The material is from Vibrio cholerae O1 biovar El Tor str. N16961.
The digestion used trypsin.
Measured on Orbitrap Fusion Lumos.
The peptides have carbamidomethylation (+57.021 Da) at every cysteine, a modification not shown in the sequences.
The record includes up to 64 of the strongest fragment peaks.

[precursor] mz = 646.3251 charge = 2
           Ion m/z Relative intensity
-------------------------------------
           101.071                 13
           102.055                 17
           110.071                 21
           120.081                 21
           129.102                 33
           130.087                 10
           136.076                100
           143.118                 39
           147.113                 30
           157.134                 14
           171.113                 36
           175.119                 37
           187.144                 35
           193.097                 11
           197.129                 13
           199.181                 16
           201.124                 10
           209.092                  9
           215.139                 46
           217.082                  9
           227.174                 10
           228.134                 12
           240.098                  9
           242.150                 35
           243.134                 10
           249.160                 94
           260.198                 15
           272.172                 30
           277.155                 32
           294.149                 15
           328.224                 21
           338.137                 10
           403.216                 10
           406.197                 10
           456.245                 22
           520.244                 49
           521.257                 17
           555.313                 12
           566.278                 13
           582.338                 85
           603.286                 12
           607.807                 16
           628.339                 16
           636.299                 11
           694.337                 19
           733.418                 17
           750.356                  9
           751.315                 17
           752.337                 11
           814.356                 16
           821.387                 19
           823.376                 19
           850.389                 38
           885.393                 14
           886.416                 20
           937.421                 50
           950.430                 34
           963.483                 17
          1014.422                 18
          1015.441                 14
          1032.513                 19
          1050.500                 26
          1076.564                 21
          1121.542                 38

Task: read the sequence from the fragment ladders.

Converting the precursor at m/z 646.3251 (2+) to neutral mass gives 1290.636 Da.

For the y series, read from the C-terminus and start from water plus a proton (19.018):
y1 175.119: +156.101 = R
y2 272.172: +97.053 = P
y3 403.216: +131.044 = M
y4 566.278: +163.062 = Y
y5 694.337: +128.059 = Q
y6 823.376: +129.039 = E
y7 937.421: +114.045 = N
y8 1050.500: +113.079 = L/I
y9 1121.542: +71.042 = A
End of the y ladder to MH+: 170.10 = a gap, perhaps A + V, or G + L/I

The b ions, taken from the N-terminus, build up from a proton (1.007):
b2 171.113: +170.106 = a gap, perhaps A + V, or G + L/I
b3 242.150: +71.037 = A

So far the sequence reads [170.106 Da]ALNEQYMPR, with masses in place of the unread parts. I and L are not distinguished.

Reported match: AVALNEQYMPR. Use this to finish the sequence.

170.106 = AV (calculated 170.106)
The whole peptide comes to 1290.639 Da, against 1290.636 measured.

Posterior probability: 0.99
Peak annotations:
175.12: y1
272.17: y2
403.22: y3
566.28: y4
694.34: y5
823.38: y6
937.42: y7
1050.50: y8
1121.54: y9
171.11: b2
242.15: b3
143.12: a2
101.07: immonium Q
102.06: immonium E
136.08: immonium Y